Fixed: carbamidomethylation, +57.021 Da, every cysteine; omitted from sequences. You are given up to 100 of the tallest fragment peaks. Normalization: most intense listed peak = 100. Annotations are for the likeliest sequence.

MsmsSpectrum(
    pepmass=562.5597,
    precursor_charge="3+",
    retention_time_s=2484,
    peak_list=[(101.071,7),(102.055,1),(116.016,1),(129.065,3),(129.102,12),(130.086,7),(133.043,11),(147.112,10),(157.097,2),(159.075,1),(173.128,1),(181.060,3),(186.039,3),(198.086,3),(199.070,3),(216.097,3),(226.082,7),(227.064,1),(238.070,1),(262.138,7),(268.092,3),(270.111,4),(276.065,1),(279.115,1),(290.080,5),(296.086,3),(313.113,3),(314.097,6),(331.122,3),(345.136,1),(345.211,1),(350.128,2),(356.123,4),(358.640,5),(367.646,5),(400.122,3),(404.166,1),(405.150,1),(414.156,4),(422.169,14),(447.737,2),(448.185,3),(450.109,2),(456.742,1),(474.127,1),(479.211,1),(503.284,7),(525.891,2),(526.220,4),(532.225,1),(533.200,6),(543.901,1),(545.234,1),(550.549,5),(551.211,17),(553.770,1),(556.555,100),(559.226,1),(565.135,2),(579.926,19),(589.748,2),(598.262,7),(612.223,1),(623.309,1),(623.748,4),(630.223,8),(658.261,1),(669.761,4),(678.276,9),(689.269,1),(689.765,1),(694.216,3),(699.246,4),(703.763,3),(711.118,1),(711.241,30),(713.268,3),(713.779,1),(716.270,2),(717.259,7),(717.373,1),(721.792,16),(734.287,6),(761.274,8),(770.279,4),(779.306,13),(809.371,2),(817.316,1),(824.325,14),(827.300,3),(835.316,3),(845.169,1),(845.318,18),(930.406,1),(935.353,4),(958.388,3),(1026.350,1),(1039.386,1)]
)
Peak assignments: 147.112: y1 +K, 262.138: y2 +D, 422.169: y3 +C, 551.211: y4 +E, 711.241: y5 +C, 356.123: y5^2, 824.325: y6 +L, 598.262: y9^2 +RSQ, 678.276: y10^2 +C, 721.792: y11^2 +S, 779.306: y12^2 +D, 331.122: b3 +QDS, 734.287: b6 +CRS, 367.646: b6^2, 770.279: b12^2, 129.102: y1-H2O, 130.086: y1-NH3, 533.200: y4-H2O, 694.216: y5-NH3, 935.353: y7-NH3, 589.748: y9-NH3^2, 669.761: y10-NH3^2, 226.082: b2-H2O, 227.064: b2-NH3, 313.113: b3-H2O, 314.097: b3-NH3, 474.127: b4-NH3, 630.223: b5-NH3, 716.270: b6-H2O, 717.259: b6-NH3, 358.640: b6-H2O^2, 845.318: b7-NH3, 479.211: b8-H2O^2, 559.226: b9-H2O^2, 623.748: b10-H2O^2, 703.763: b11-H2O^2, 761.274: b12-H2O^2, 101.071: a1, 216.097: a2, 556.555: p-H2O^3, 276.065: int. CD, 290.080: int. CE, 450.109: int. CEC, 532.225: int. CRSQ, 565.135: int. CECD, 102.055: imm E, 133.043: imm C(cam)
Call: QDSCRSQLCECDK
Probability correct: 99%
Elemental formula: C62H104N22O27S3; Mass error: -1.8 ppm; Bond coverage: 11 of 12; From protein: Phospholipase A2, membrane associated (PLA2G2A, P14555); Protein's organism: Homo sapiens; Observed mass: 1684.657 Da

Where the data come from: Sample from Homo sapiens. Conditions of this sample: material: colorectal tissue, microdissected cells (FFPE); clinical group: normal mucosa. enzyme=trypsin. Tandem mass spectra were obtained by HCD.